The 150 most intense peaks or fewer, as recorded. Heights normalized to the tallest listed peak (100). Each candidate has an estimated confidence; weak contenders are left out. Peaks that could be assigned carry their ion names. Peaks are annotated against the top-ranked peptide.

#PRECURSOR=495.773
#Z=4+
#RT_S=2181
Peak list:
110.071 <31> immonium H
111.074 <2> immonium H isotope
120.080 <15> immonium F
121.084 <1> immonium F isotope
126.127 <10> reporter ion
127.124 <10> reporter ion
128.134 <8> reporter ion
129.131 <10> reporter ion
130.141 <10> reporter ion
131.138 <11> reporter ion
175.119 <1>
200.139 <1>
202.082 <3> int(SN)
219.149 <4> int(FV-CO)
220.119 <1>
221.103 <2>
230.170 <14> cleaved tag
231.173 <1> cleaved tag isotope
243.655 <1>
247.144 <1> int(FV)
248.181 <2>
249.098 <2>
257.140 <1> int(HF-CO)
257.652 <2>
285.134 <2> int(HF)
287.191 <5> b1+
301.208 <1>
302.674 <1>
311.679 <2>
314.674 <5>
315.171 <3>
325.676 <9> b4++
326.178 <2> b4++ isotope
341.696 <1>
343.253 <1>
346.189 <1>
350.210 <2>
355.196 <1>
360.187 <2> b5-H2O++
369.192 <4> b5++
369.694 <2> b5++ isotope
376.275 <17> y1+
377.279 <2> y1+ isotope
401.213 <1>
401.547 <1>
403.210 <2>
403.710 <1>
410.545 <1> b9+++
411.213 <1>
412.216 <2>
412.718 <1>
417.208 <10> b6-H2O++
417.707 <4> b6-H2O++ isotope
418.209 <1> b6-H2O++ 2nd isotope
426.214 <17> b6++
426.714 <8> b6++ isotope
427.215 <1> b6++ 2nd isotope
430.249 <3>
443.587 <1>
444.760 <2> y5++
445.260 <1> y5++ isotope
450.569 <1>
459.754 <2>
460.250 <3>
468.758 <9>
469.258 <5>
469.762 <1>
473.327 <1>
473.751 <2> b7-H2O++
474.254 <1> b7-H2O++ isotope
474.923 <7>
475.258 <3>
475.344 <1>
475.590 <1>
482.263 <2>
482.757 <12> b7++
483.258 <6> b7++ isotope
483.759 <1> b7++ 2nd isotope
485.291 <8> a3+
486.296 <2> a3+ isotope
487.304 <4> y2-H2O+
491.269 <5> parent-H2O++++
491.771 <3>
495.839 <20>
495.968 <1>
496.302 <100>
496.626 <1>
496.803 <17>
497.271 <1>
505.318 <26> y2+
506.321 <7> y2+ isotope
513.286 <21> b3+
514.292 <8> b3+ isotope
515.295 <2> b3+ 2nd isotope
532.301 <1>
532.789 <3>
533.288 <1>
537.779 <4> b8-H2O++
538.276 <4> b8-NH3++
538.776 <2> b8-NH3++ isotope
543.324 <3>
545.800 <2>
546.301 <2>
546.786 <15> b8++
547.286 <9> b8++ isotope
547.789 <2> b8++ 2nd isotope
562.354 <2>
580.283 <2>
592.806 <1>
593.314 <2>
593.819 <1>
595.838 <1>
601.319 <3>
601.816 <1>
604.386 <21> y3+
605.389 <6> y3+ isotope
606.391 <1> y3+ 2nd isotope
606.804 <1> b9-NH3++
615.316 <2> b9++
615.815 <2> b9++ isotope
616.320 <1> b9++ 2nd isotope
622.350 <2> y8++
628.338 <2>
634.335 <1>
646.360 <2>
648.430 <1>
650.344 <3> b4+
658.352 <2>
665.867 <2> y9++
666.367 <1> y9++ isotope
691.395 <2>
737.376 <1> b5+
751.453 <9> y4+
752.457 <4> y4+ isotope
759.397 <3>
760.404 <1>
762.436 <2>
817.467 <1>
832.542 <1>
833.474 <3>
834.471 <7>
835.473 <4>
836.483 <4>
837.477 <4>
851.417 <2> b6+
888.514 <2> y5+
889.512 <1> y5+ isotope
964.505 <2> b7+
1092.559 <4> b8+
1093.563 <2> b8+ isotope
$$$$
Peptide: (tmt)-GPEHSNIQHFVEK(tmt)
How sure: high
Competing matches: n/a
Modified residues: a TMT 6/10/11-plex tag on the N-terminus and a TMT 6/10/11-plex tag on K13 | Matched intensity: 60% | Cleavages seen: 11 of 12 | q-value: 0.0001

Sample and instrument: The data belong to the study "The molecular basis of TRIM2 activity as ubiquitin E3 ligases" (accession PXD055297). The study's record names Homo sapiens and Mus musculus. Experimental condition: method: TMT isobaric labelling, high pH reversed-phase fractionation, nanoLC-MS/MS DDA; fraction: fraction 11. Proteins were digested with trypsin. The peptide ions were fragmented by HCD.